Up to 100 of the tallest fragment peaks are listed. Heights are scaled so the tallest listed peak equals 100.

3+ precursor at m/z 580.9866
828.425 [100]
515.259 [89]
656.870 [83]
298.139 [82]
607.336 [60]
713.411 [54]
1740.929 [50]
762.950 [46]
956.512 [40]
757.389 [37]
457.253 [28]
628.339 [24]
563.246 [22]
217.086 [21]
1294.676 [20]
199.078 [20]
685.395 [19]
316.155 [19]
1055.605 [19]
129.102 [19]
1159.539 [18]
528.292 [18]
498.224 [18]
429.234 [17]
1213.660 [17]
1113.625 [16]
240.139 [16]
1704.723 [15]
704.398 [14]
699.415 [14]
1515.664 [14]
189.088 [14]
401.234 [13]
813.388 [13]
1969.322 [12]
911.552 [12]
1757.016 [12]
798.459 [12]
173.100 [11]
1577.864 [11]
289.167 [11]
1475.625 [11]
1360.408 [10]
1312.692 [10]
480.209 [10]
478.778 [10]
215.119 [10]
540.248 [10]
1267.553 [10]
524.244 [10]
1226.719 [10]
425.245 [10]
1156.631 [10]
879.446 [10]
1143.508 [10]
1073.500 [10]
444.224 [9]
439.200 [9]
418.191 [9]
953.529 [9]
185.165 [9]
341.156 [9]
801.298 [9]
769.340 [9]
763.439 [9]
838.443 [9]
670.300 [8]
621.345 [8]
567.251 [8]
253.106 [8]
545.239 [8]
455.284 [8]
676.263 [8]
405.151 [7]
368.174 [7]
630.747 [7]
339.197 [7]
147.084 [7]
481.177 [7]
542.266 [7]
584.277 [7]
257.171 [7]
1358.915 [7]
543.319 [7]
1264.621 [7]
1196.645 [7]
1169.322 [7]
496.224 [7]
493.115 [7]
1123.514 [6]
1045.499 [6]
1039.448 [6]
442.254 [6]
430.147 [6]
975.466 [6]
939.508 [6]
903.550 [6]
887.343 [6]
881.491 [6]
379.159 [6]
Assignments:
- y3, 289.167
- y5, 515.259
- y6, 628.339
- y7, 757.389
- y8, 828.425
- y9, 956.512
- y10, 1055.605
- y10^2, 528.292
- y11, 1156.631
- y12, 1213.660
- y12^2, 607.336
- y13^2, 656.870
- y14^2, 713.411
- y15^2, 762.950
- b2, 217.086
- b3, 316.155
- b4, 429.234
- b11, 1113.625
- b12, 1226.719
- y2-NH3, 215.119
- y5-NH3, 498.224
- y9-NH3, 939.508
- y12-NH3, 1196.645
- y14-H2O^2, 704.398
- b3-H2O, 298.139
- a2, 189.088
What it could be:
1) DTVIVGTVKAELPEGRG	99%
Formula: C75H129N21O26 | Monoisotopic mass: 1739.9418 Da | Mass error: -2.2 ppm | Intensity explained: 52% | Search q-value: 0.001 | Order not fixed by the main ion series: D1-T2, P13-E14, G15-G17

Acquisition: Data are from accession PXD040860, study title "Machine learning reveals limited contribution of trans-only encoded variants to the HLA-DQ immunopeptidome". Sample from Homo sapiens. Sample conditions: run type: fraction series; strain: IHW09052; material: HLA-homozygous B lymphoblastoid cells; medium: RPMI with 15% fetal bovine serum and sodium pyruvate; extract: HLA-DQ-bound peptides (SPVL3 antibody affinity eluate); fraction: RP-HPLC fraction 20. The spectra come from peptides that were not subjected to protease digestion. Acquisition was done on TripleTOF 5600.